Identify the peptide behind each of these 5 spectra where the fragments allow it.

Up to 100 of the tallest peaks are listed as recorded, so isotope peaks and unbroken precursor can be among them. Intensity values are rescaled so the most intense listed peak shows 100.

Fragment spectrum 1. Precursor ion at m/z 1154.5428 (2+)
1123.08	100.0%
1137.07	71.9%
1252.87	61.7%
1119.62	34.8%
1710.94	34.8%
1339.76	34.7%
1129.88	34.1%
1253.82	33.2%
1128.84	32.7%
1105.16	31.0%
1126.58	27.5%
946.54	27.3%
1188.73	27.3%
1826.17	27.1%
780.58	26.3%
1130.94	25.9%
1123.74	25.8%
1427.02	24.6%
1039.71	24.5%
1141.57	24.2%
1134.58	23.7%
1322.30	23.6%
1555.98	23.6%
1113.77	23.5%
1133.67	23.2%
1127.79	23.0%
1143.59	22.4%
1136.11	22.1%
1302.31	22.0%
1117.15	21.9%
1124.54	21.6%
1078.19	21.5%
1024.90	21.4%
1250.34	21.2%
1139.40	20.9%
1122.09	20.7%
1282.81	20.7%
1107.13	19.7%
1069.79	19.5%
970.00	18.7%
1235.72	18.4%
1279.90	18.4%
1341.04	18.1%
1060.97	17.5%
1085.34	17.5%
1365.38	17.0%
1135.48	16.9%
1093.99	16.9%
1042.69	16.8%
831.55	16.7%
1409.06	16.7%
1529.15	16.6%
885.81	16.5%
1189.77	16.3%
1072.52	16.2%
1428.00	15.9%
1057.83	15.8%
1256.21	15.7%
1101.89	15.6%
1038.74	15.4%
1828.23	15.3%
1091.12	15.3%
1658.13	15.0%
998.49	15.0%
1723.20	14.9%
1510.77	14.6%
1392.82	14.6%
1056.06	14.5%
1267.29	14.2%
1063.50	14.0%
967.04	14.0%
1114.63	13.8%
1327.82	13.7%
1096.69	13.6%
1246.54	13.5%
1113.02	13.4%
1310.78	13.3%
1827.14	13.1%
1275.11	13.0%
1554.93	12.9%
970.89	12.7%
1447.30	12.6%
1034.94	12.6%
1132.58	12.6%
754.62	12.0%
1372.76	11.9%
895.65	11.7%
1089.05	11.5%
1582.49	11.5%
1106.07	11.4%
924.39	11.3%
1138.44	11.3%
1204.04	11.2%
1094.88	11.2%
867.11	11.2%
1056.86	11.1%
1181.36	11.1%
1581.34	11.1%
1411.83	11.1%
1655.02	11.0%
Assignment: GLAAGLN(+0.98)GVQSSPM(+15.99)IDGEGFDGAK, probability 0.70
Peak annotations: {"1252.87": "y(12)", "1710.94": "y(17)", "1339.76": "y(13)", "1253.82": "y(12) M+1", "1826.17": "y(18)", "780.58": "y(8)", "1427.02": "y(14)", "1039.71": "b(12)-17", "1282.81": "b(14)-18", "1428.00": "y(14) M+1", "1038.74": "b(12)-18", "1827.14": "y(18) M+1", "1554.93": "y(15)", "754.62": "b(9)", "895.65": "y(9)"}

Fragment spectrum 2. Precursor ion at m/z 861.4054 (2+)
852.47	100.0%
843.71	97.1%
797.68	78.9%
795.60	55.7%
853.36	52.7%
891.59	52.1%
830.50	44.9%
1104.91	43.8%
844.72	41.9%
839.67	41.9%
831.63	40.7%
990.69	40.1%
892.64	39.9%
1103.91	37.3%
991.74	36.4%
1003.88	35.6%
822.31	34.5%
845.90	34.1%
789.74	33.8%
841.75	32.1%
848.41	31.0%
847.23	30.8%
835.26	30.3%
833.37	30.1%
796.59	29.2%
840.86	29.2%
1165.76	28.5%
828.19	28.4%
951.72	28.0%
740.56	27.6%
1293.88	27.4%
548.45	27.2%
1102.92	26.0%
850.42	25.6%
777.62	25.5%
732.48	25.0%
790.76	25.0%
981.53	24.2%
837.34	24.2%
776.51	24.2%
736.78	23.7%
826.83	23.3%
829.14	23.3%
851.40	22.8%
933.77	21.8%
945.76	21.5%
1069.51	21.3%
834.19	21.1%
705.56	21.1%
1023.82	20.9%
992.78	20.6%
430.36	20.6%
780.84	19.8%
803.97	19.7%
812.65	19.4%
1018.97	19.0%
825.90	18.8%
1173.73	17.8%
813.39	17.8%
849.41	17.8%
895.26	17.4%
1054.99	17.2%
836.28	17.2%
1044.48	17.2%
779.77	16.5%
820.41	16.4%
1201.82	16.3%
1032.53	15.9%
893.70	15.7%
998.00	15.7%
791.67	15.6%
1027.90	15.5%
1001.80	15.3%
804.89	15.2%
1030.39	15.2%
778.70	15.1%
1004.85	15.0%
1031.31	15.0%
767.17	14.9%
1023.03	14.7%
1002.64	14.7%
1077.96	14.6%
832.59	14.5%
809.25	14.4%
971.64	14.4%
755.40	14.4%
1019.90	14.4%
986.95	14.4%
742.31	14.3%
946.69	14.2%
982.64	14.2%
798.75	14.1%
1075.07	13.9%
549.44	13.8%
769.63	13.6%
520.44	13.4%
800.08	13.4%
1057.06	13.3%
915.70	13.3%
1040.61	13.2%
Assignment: TSDGEQLVDDLSATNR with an M+1 precursor, probability 0.45
Peak annotations: {"891.59": "y(8)", "830.50": "b(8)", "990.69": "y(9)", "1103.91": "y(10)", "548.45": "y(5)", "776.51": "y(7)", "1173.73": "b(11)", "767.17": "y(14)(2+)"}

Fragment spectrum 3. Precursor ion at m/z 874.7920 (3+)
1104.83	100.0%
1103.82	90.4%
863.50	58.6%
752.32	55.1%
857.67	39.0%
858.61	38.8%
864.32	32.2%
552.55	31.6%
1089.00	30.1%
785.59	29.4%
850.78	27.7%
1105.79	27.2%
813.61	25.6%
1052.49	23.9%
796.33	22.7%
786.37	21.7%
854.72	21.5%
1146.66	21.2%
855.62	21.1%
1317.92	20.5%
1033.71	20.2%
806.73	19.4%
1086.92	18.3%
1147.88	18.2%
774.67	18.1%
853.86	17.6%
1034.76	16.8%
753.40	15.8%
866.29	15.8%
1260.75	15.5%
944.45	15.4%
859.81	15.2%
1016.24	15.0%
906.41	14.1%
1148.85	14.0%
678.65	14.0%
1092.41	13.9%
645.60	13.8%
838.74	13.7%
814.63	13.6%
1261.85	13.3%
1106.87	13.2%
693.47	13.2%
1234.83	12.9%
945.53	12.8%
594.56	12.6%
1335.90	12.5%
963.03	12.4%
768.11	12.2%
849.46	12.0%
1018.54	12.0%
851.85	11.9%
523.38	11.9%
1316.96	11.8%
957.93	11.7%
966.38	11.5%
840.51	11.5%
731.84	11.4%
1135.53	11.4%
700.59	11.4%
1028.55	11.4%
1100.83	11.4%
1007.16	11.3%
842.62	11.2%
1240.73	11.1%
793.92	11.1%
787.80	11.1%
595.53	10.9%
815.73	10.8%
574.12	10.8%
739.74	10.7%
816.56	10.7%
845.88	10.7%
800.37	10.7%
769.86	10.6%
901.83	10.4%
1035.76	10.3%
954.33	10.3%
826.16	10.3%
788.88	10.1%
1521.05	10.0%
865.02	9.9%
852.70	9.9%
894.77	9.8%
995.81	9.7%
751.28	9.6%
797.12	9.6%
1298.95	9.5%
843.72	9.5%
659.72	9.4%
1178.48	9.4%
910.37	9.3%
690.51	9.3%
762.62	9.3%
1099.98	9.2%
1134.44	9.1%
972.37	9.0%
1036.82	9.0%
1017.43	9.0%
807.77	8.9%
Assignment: NLVMMTLSTLGSLAAAMGPAVDKNSK with an M+2 precursor, probability 0.55
Peak annotations: {"1104.83": "b(10)", "752.32": "b(15)(2+)", "1105.79": "b(10) M+1", "866.29": "y(18)(2+)", "966.38": "y(20)(2+) or b(20)(2+)", "690.51": "y(6) or b(6)"}

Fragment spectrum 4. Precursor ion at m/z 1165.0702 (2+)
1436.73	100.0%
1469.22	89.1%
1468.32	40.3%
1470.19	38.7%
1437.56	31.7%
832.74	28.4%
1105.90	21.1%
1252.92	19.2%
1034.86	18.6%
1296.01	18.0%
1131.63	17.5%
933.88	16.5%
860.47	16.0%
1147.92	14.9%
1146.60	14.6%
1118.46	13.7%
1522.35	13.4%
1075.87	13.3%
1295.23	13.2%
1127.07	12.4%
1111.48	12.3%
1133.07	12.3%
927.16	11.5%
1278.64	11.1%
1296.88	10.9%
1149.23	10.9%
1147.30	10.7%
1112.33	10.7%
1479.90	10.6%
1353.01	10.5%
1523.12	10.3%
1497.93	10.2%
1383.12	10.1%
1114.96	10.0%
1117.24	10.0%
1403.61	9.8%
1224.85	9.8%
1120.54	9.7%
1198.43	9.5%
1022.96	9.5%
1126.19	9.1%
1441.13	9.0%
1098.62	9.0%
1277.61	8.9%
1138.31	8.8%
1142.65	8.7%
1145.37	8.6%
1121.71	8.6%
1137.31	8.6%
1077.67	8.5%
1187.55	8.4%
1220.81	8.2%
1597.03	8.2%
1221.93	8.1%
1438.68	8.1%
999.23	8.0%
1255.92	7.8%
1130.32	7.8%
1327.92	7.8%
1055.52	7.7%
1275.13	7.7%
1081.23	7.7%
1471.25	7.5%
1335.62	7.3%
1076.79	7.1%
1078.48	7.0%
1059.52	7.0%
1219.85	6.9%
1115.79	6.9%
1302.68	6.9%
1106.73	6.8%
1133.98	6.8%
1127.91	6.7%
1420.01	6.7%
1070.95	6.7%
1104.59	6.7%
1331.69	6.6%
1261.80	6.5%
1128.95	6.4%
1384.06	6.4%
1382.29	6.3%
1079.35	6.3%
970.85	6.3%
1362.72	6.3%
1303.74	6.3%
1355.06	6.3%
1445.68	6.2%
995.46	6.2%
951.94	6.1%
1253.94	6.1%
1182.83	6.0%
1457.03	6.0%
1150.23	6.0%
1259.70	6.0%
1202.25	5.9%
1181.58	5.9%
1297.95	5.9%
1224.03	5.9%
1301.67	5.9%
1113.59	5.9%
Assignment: TW(+31.99)DQGLESQFATTPLSQIFK, probability 0.35
Peak annotations: {"832.74": "y(7)", "1105.90": "y(10)", "1252.92": "y(11)", "1034.86": "y(9)", "933.88": "y(8)", "1479.90": "b(13)-18", "1497.93": "b(13)", "1114.96": "y(19)(2+)", "1224.85": "b(10)", "1077.67": "b(9)", "1597.03": "y(14)", "1078.48": "b(9) M+1", "1106.73": "y(10) M+1", "1253.94": "y(11) M+1"}

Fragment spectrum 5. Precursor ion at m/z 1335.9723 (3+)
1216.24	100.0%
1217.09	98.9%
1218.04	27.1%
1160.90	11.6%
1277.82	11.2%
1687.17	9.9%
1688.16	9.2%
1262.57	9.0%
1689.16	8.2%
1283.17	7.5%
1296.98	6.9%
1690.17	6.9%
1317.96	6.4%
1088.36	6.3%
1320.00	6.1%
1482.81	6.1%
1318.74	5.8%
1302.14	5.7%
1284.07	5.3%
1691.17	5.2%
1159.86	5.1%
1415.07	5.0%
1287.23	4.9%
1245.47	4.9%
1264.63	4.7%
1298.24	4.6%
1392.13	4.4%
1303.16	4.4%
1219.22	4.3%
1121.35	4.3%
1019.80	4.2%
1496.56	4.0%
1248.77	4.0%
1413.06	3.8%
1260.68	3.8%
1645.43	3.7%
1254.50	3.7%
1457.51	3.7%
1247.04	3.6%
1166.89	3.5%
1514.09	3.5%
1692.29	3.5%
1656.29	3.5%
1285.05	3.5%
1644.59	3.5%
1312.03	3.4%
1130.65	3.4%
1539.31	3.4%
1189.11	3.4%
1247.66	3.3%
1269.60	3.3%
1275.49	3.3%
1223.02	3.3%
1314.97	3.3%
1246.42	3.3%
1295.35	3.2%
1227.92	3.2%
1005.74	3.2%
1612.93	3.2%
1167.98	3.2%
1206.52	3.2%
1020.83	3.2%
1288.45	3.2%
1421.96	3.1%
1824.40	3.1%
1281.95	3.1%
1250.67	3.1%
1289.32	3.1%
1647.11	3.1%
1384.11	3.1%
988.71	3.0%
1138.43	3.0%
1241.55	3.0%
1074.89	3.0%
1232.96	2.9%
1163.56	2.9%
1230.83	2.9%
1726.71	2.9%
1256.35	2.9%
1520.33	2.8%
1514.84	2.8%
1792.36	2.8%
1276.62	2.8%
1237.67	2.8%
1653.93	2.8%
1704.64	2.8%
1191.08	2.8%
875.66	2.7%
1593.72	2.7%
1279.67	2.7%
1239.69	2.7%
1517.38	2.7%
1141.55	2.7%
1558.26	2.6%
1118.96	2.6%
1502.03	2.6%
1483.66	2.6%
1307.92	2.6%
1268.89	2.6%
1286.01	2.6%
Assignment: QFFPSNVANPFYTYSDFIAAAN(+0.98)GFPAFGSTGSLDVQR with an M+1 precursor, probability 0.30; alternatively QFFPSNVANPFYTYSDFIAAANGFPAFGSTGSLDVQR with an M+2 precursor, probability 0.15
Either deamidation, or the instrument picked a heavier isotope.
Peak annotations, taking the likeliest candidate: {"1262.57": "b(23)(2+)", "1653.93": "y(16)"}

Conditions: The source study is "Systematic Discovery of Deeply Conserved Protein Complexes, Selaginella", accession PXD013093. The sample originates from Selaginella moellendorffii. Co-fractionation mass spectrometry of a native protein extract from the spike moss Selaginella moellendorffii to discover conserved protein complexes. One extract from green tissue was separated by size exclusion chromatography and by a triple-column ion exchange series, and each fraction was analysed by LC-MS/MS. Proteins were digested with trypsin. MS/MS acquired on Orbitrap Fusion Lumos. Low-resolution MS/MS; allow 0.5 m/z on fragment masses.